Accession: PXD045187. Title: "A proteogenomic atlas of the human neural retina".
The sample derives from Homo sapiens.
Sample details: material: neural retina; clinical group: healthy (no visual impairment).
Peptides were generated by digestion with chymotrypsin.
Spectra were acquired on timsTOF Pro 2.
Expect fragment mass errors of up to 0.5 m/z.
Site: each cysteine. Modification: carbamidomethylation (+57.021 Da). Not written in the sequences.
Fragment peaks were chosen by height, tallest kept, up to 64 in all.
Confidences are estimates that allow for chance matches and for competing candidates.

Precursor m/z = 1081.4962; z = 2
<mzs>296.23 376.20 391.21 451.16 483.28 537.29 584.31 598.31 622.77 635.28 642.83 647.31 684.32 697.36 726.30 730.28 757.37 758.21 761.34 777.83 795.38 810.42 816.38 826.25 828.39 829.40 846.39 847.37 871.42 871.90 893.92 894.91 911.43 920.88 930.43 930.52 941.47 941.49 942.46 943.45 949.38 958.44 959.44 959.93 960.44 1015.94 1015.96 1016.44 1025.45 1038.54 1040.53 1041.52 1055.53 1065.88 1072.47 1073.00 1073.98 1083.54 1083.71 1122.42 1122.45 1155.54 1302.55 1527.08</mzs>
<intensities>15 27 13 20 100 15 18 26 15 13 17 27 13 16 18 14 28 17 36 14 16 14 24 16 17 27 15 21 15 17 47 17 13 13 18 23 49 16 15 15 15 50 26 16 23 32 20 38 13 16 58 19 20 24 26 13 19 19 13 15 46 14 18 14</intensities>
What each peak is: 376.20 y3; 647.31 y6; 757.37 b7; 758.21 b7 isotope; 761.34 y7; 810.42 b8-18; 828.39 b8; 893.92 b17^2; 941.47 b9; 958.44 b18^2; 1016.44 b19^2; 1040.53 b10; 1041.52 b10 isotope; 1072.47 p-18^2; 1122.45 y10; 1155.54 b11; 1302.55 b12
First choice: GKDQQEAALVDM(+15.99)VNDGVEDL
Match confidence: 0.99
Mods: oxidation on M12
Monoisotopic mass: 2160.9845 Da
Error: -3.1 ppm
Observed mass: 2160.978 Da
Stretches of unproven order: G1-A7, D15-V17